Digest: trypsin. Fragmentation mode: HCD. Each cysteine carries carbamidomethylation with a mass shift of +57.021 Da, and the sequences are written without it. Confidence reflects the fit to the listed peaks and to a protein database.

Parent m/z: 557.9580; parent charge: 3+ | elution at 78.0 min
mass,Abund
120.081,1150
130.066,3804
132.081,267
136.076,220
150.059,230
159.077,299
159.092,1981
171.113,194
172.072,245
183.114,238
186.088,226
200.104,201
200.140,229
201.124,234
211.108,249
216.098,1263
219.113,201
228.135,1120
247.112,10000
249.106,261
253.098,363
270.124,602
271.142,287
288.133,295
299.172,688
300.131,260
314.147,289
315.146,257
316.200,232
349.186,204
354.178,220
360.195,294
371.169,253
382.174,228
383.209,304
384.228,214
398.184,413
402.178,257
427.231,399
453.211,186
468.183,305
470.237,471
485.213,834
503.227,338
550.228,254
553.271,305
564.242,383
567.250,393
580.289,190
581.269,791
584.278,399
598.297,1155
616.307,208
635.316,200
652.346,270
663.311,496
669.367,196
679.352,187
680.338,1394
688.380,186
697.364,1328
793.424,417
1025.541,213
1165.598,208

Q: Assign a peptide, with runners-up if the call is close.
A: INAQGNVLSQWTLPM
Est. probability: 99%

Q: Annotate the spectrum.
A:
150.06: y1 +M
247.11: y2 +P
360.20: y3 +L
228.14: b2 +IN
299.17: b3 +A
427.23: b4 +Q
598.30: b6 +GN
697.36: b7 +V
1025.54: b10 +LSQ
211.11: b2-NH3
580.29: b6-H2O
581.27: b6-NH3
679.35: b7-H2O
680.34: b7-NH3
793.42: b8-NH3
200.14: a2
669.37: a7
172.07: internal GN
183.11: internal LS-H2O
186.09: internal NA
200.10: internal AQ
201.12: internal LS
216.10: internal SQ
270.12: internal WT-H2O
271.14: internal GNV
288.13: internal WT
300.13: internal QGN
314.15: internal NAQ
315.15: internal QW
371.17: internal NAQG
384.23: internal GNVL
402.18: internal SQW
503.23: internal SQWT
159.09: immonium W

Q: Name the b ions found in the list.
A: b2, b3, b4, b6, b7 and b10.